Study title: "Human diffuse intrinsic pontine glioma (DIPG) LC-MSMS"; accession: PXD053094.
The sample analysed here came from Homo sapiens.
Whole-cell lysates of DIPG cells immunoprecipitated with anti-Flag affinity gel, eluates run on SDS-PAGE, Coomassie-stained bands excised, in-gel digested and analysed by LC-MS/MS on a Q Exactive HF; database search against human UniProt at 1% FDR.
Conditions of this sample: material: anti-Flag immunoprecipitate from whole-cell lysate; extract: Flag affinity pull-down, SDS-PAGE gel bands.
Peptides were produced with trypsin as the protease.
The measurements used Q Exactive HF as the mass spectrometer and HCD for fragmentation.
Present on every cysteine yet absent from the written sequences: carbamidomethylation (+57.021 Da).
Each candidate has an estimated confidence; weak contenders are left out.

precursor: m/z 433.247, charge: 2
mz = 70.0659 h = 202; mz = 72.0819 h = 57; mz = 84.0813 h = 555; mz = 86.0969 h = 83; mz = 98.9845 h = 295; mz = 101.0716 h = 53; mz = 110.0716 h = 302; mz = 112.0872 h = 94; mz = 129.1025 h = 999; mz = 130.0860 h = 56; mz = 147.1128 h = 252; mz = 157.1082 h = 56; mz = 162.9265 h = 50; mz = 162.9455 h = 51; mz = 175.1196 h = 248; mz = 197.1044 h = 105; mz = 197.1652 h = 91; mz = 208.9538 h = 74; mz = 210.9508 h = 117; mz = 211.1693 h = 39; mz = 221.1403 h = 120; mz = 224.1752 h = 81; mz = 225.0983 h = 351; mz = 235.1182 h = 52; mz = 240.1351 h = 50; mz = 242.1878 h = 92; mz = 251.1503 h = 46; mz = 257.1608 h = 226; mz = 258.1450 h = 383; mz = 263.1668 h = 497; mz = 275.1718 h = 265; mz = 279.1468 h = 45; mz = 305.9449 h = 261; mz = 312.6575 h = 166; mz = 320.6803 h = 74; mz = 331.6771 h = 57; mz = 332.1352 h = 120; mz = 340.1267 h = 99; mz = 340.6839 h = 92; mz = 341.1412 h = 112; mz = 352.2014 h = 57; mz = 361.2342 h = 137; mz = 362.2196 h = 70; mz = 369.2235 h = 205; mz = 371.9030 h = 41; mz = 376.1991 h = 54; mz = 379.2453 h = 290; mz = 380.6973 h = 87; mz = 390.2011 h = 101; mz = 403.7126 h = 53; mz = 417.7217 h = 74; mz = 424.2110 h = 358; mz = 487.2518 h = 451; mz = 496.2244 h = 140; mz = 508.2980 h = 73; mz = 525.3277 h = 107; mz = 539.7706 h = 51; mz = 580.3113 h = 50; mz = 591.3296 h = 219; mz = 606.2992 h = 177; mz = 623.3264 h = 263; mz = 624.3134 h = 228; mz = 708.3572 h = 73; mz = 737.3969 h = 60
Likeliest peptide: KIHPDQK
Conf.: near certain
Chemical formula: C38H64N12O11; Intensity explained: 52%; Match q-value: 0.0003; Species: Homo sapiens; Neutral mass: 864.479 Da; Order not shown by the fragments: none
Matched peaks:
mz = 70.0659 h = 202 label = immonium P; mz = 72.0819 h = 57 label = ?; mz = 84.0813 h = 555 label = immonium K-17; mz = 86.0969 h = 83 label = immonium L/I; mz = 98.9845 h = 295 label = ?; mz = 101.0716 h = 53 label = immonium Q; mz = 110.0716 h = 302 label = immonium H; mz = 112.0872 h = 94 label = ?; mz = 129.1025 h = 999 label = y1-18; mz = 130.0860 h = 56 label = y1-17; mz = 147.1128 h = 252 label = y1; mz = 157.1082 h = 56 label = ?; mz = 162.9265 h = 50 label = ?; mz = 162.9455 h = 51 label = ?; mz = 175.1196 h = 248 label = ?; mz = 197.1044 h = 105 label = ?; mz = 197.1652 h = 91 label = ?; mz = 208.9538 h = 74 label = ?; mz = 210.9508 h = 117 label = ?; mz = 211.1693 h = 39 label = ?; mz = 221.1403 h = 120 label = ?; mz = 224.1752 h = 81 label = b2-18; mz = 225.0983 h = 351 label = ?; mz = 235.1182 h = 52 label = ?; mz = 240.1351 h = 50 label = ?; mz = 242.1878 h = 92 label = b2; mz = 251.1503 h = 46 label = ?; mz = 257.1608 h = 226 label = y2-18; mz = 258.1450 h = 383 label = y2-17; mz = 263.1668 h = 497 label = ?; mz = 275.1718 h = 265 label = y2; mz = 279.1468 h = 45 label = ?; mz = 305.9449 h = 261 label = ?; mz = 312.6575 h = 166 label = y5(2+); mz = 320.6803 h = 74 label = ?; mz = 331.6771 h = 57 label = ?; mz = 332.1352 h = 120 label = ?; mz = 340.1267 h = 99 label = ?; mz = 340.6839 h = 92 label = ?; mz = 341.1412 h = 112 label = ?; mz = 352.2014 h = 57 label = ?; mz = 361.2342 h = 137 label = b3-18; mz = 362.2196 h = 70 label = b3-17; mz = 369.2235 h = 205 label = ?; mz = 371.9030 h = 41 label = ?; mz = 376.1991 h = 54 label = ?; mz = 379.2453 h = 290 label = b3; mz = 380.6973 h = 87 label = ?; mz = 390.2011 h = 101 label = y3; mz = 403.7126 h = 53 label = ?; mz = 417.7217 h = 74 label = ?; mz = 424.2110 h = 358 label = ?; mz = 487.2518 h = 451 label = y4; mz = 496.2244 h = 140 label = ?; mz = 508.2980 h = 73 label = ?; mz = 525.3277 h = 107 label = ?; mz = 539.7706 h = 51 label = ?; mz = 580.3113 h = 50 label = ?; mz = 591.3296 h = 219 label = b5; mz = 606.2992 h = 177 label = y5-18; mz = 623.3264 h = 263 label = ?; mz = 624.3134 h = 228 label = y5; mz = 708.3572 h = 73 label = ?; mz = 737.3969 h = 60 label = y6